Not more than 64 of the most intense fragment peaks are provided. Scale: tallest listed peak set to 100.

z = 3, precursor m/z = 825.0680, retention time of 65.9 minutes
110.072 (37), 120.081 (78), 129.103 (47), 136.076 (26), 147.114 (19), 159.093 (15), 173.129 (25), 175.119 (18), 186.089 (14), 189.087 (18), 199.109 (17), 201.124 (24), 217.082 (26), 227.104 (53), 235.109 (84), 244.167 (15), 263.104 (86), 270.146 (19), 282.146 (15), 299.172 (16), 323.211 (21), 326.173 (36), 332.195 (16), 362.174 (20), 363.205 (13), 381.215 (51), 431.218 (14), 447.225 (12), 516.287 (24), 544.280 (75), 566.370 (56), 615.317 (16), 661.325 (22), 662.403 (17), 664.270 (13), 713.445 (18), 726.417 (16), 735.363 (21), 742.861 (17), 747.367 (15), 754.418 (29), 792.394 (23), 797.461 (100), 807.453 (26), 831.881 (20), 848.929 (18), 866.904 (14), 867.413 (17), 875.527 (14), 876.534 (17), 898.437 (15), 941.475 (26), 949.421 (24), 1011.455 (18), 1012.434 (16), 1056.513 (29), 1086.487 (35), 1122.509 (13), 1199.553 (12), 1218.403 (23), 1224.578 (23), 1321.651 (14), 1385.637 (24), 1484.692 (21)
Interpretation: DFVTEGQLVVADIHSDGSVGDGQK [99%]
Molecular formula: C105H165N29O40
Calculated mass: 2472.1769 Da
Intensity explained: 38%
Bonds covered: 14 of 23
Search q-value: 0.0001
Species: Saccharomyces cerevisiae
Measured neutral mass: 2472.182 Da
Residues the ladder does not order: D1-F2, T4-E5, G6-Q7, A11-D12, S15-D16, G17-G20, G22-Q23
Annotated peaks:
110.07: Imm-H
120.08: Imm-F
129.10: y1-18
147.11: y1
235.11: a2
263.10: b2
299.17: int GQL
332.20: y3
362.17: b3
447.23: y4
742.86: y15^2
747.37: y8
792.39: y16^2
848.93: y17^2
941.48: y19^2
949.42: y10
1056.51: y21^2
1086.49: y11
1199.55: y12
1385.64: y14
1484.69: y15

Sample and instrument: Sample species: Saccharomyces cerevisiae. Conditions of this sample: material: mitochondria; method: Orbitrap Exploris 480, DDA positive mode. Protease for the digest: trypsin.